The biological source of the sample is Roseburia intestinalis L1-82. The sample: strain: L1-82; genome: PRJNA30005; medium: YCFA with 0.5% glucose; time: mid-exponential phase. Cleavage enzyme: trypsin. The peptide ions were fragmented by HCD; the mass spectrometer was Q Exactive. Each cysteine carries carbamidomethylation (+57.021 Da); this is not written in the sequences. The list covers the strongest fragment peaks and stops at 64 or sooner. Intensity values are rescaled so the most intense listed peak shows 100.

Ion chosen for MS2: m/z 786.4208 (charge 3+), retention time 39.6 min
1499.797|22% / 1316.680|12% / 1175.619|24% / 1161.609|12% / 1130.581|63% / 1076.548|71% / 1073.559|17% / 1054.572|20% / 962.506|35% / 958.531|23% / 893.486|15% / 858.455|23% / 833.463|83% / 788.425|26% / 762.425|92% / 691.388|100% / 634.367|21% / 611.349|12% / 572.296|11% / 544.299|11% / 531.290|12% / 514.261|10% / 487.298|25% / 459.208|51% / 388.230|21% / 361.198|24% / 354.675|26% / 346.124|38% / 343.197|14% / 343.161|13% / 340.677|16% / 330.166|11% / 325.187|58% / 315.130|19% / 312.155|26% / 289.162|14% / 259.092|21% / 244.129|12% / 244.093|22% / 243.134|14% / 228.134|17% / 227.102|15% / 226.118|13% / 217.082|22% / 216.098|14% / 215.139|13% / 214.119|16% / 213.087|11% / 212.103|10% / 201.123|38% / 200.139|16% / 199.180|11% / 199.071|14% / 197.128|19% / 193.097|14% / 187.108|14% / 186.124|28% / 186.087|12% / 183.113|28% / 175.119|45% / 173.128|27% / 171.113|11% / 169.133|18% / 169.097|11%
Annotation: [(175.119, "y1"), (289.162, "y2"), (388.230, "y3"), (487.298, "y4"), (634.367, "y5"), (691.388, "y6"), (762.425, "y7"), (833.463, "y8"), (962.506, "y9"), (1076.548, "y10"), (1175.619, "y11"), (1499.797, "y14"), (893.486, "y17++"), (201.123, "b2"), (330.166, "b3"), (459.208, "b4"), (572.296, "b5"), (858.455, "b8"), (1054.572, "b10"), (183.113, "b2-H2O"), (312.155, "b3-H2O"), (173.128, "a2"), (544.299, "a5"), (169.133, "internal PV-CO"), (171.113, "internal IG"), (186.124, "internal GK"), (197.128, "internal PV"), (199.071, "internal SE-H2O"), (200.139, "internal VQ-CO"), (214.119, "internal VN"), (215.139, "internal EI-CO"), (216.098, "internal NE-CO"), (217.082, "internal SE"), (228.134, "internal VQ"), (243.134, "internal EI"), (244.093, "internal NE"), (259.092, "internal EE"), (315.130, "internal NEA"), (325.187, "internal PVQ"), (343.161, "internal VNE"), (346.124, "internal SEE")]
Interpretation: ISEEIGKTPVQVNEAAGFVVNR, confident
Calculated monoisotopic mass: 2356.2387 Da
Mass error: +0.8 ppm
Matched intensity: 75%
Observed mass: 2356.241 Da